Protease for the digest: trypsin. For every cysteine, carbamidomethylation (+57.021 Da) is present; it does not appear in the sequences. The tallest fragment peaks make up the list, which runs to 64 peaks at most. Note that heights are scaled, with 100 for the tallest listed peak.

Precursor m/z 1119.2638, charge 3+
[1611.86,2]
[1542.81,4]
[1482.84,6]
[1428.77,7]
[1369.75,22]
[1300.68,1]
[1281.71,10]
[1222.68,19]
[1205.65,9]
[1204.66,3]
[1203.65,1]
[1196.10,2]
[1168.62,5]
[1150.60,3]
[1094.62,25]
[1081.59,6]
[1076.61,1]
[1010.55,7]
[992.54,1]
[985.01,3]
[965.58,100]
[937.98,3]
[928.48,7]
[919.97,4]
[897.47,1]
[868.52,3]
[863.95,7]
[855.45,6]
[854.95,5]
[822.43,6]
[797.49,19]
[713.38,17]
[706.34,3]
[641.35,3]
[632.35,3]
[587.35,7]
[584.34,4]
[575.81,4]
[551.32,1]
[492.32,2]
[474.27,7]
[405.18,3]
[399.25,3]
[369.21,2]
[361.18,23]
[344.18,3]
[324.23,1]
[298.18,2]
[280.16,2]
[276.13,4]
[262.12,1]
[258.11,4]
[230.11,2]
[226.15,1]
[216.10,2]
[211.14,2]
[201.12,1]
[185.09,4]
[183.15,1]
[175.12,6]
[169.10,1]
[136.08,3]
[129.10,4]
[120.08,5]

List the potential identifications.
KPTGSIEPSIASLFNTTELFQEPAPLLIGER
Probability correct: 99%

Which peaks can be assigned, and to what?
175.12  y1
361.18  y3
474.27  y4
587.35  y5
797.49  y7
399.25  y7++
868.52  y8
965.58  y9
1094.62  y10
1222.68  y11
1369.75  y12
1482.84  y13
1611.86  y14
226.15  b2
584.34  b6
713.38  b7
897.47  b9
1010.55  b10
1081.59  b11
1168.62  b12
1281.71  b13
641.35  b13++
1428.77  b14
1542.81  b15
822.43  b16++
1196.10  b22++
1076.61  y10-H2O
1204.66  y11-H2O
1205.65  y11-NH3
992.54  b10-H2O
1150.60  b12-H2O
575.81  b12-H2O++
632.35  b13-H2O++
863.95  b17-H2O++
928.48  b18-H2O++
985.01  b19-H2O++
169.10  int(PA)
183.15  int(PL-CO)
185.09  int(PS)
201.12  int(SI)
211.14  int(PL)
216.10  int(NT)
230.11  int(QE-CO)
258.11  int(QE)
262.12  int(FN)
276.13  int(FQ)
280.16  int(PSI-H2O)
298.18  int(PSI)
324.23  int(PLL)
344.18  int(TEL)
369.21  int(PSIA)
405.18  int(FQE)
492.32  int(PAPLL)
120.08  imm. F